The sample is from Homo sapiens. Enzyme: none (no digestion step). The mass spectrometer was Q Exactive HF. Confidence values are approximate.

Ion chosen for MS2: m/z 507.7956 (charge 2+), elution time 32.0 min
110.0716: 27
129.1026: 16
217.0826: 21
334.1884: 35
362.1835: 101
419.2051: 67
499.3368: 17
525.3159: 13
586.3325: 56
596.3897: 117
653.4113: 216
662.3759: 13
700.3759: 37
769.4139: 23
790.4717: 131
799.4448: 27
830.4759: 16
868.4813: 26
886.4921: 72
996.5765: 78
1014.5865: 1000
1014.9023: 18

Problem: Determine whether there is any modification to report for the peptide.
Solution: Yes (cyclisation to pyroglutamate on the N-terminus).

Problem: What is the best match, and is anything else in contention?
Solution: (-17.03)-QLHGPPRVK 99%

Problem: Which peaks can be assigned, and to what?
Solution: 110.0716 = immonium H | 129.1026 = y1-H2O | 334.1884 = a3 | 362.1835 = b3 | 419.2051 = b4 | 499.3368 = y4 | 596.3897 = y5 | 653.4113 = y6 | 769.4139 = b7 | 790.4717 = y7 | 868.4813 = b8 | 1014.5865 = parent

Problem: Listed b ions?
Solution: b3, b4, b7 and b8.

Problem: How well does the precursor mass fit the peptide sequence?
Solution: Compared with the calculated m/z (507.7958), the error amounts to -0.4 ppm.

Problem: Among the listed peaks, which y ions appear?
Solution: y4, y5, y6 and y7.